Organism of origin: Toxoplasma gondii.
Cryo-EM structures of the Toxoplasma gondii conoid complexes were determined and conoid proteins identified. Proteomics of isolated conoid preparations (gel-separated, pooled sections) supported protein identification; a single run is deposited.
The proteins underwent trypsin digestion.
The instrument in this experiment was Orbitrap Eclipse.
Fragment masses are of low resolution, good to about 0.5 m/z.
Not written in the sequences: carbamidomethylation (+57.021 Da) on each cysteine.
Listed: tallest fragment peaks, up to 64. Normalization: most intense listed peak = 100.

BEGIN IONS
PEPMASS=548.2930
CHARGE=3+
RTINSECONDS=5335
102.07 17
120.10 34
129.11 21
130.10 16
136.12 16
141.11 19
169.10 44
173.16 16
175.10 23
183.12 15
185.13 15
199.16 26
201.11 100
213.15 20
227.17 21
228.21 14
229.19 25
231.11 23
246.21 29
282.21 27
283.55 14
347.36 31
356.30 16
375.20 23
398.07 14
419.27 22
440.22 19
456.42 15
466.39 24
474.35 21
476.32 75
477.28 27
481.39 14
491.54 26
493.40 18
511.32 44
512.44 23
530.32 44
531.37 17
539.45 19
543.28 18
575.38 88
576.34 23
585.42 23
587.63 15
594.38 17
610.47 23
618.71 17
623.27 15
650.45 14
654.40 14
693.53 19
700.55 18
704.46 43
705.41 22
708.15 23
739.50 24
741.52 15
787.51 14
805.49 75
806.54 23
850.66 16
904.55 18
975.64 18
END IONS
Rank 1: DLPALSAAVTEVTEAR
Posterior probability: 99%
Runners-up: none close
Bond coverage: 10 of 15; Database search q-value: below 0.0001; Protein match: Uncharacterized protein (TGME49_278720, S8G199); Position in protein: 559-574; Species: Toxoplasma gondii; Residues whose order the peaks leave open: D1-L2, P3-A7
Ion assignments: 175.10: y1, 201.11: a2, 229.19: b2, 246.21: y2, 375.20: y3, 476.32: y4, 477.28: y4 iso1, 575.38: y5, 576.34: y5 iso1, 650.45: b7-H2O or y13-H2O++, 704.46: y6, 705.41: y6 iso1, 708.15: y14++, 739.50: b8, 787.51: y7-H2O, 805.49: y7, 806.54: y7 iso1, 904.55: y8, 975.64: y9